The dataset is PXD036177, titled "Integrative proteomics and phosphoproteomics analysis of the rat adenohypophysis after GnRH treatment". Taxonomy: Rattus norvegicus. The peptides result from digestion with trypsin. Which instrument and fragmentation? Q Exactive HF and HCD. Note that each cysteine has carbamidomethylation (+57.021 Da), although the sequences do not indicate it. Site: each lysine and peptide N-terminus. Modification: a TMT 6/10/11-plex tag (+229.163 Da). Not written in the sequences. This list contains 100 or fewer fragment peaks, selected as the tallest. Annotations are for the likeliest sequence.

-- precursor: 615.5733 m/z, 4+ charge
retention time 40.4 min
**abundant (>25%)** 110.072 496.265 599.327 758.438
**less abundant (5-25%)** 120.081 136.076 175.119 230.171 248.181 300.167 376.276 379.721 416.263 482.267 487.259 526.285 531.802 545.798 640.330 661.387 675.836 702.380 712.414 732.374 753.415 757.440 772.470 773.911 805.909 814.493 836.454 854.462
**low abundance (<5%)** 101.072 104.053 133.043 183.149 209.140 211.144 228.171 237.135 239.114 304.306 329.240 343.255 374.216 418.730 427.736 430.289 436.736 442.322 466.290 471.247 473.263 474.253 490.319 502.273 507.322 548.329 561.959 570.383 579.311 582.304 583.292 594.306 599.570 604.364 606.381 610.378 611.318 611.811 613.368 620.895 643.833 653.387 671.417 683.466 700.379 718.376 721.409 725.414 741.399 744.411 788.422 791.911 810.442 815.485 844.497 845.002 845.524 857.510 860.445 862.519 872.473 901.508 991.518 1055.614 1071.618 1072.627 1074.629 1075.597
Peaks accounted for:
ion	m/z
y1	175.119
y3	374.216
y4	502.273
y5	599.327
y5^2	300.167
y6	712.414
b8^2	611.318
b9^2	675.836
b10^2	732.374
b11^2	805.909
b12^3	583.292
y5-NH3	582.304
prec-CH4SO^4	599.570
imm. Q	101.072
imm. M	104.053
imm. H	110.072
imm. F	120.081
imm. Y	136.076
tag ion	230.171
Peptide matches: {"ALREPYM[Oxidation]DEIFHLPQAQR": "very strong"}
Modified residues: oxidation on M7 | Formula: C107[13C]4H172N29[15N]O31S | Calculated monoisotopic mass: 2458.2630 Da | Mass error: +0.4 ppm | Observed mass: 2458.264 Da